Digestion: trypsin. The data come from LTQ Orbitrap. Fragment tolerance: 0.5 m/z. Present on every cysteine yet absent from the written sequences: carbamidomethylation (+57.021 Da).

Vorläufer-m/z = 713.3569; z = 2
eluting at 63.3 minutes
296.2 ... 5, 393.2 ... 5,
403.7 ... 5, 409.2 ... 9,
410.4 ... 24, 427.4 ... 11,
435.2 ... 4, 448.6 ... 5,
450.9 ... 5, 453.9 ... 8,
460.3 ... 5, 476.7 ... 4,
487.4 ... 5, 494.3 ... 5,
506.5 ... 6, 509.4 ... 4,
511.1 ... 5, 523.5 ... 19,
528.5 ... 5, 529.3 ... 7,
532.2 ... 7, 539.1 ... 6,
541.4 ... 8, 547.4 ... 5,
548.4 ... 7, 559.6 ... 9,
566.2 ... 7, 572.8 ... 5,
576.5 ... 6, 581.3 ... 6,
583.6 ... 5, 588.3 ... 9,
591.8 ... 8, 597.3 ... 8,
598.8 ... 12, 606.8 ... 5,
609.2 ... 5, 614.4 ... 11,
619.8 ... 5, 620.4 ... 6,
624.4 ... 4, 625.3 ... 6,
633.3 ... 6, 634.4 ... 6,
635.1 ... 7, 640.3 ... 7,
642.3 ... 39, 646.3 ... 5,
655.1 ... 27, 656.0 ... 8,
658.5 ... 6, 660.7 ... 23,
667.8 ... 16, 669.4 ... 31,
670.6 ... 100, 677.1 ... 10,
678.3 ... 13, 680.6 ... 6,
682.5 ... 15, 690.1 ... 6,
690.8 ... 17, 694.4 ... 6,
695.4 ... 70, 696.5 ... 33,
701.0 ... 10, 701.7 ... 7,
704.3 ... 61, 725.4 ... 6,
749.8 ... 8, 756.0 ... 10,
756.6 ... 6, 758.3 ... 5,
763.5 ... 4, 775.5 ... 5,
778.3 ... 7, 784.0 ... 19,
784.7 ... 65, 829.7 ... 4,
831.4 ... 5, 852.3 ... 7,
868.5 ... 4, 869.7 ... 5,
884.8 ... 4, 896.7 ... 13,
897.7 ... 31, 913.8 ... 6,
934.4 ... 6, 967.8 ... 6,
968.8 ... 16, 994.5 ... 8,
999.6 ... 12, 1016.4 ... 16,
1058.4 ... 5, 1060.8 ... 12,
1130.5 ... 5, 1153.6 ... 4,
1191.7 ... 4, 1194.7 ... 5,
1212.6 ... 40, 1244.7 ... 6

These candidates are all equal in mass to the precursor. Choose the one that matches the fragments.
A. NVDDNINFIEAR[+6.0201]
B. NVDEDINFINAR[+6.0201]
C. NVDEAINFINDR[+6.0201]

C, i.e. NVDEAINFINDR[+6.0201].

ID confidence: very high, 99%
Peak identities:
y5: 670.6
y6: 784.7
precursor-H2O++: 704.3
y10: 1212.6
b6: 642.3
y7: 897.7
y3: 410.4
y4: 523.5
b9: 1016.4
y8: 968.8
b9-NH3: 999.6
b5: 529.3
b7: 756.6
y10-H2O: 1194.7
b6-H2O: 624.4